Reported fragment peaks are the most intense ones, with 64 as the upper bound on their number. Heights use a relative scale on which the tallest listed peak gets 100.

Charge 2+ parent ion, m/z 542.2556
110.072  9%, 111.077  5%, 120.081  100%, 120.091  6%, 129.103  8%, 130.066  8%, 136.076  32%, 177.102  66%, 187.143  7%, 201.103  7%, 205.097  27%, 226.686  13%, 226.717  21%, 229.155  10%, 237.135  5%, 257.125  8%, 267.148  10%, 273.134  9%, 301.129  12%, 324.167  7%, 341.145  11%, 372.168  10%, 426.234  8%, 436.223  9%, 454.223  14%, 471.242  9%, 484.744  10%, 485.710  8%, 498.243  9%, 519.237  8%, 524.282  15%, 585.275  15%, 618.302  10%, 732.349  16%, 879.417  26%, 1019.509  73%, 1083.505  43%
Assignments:
498.243,y4
585.275,y5 +S
732.349,y6 +F
205.097,b2 +GF
879.417,b8
177.102,a2
324.167,a3
1083.505,parent
237.135,internal-HV
372.168,internal-FSH
519.237,internal-FFSH
110.072,immonium H
120.081,immonium F
ID: GFFFSHVGW (confidence 99%)
Molecular formula: C56H66N12O11
Intensity explained: 51%
Protein match: Stearoyl-CoA desaturase (SCD, O00767)
Protein positions: 176-184
Measured neutral mass: 1082.497 Da
Order not shown by the fragments: G1-F2, H6-G8

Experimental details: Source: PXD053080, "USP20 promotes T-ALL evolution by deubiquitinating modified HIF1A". Source species: Homo sapiens. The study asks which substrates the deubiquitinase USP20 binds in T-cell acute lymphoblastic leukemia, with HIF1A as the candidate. NP-40 lysis of USP20-Flag-overexpressing cells; anti-Flag or IgG immunoprecipitation with Protein A/G beads; tryptic digestion; nanoLC (EASY-nLC 1200, 25 cm C18, 90 min gradient) on an Orbitrap Exploris 480 with DDA HCD; MaxQuant search. Sample details: material: cell lysate immunoprecipitate; genotype: USP20-Flag overexpression; treatment: anti-Flag (USP20-Flag) pull-down. Protein cleavage by trypsin. The experiment used Orbitrap Exploris 480 as its mass spectrometer. Fragment m/z values are singly charged equivalents where a charge could be assigned, and as recorded otherwise.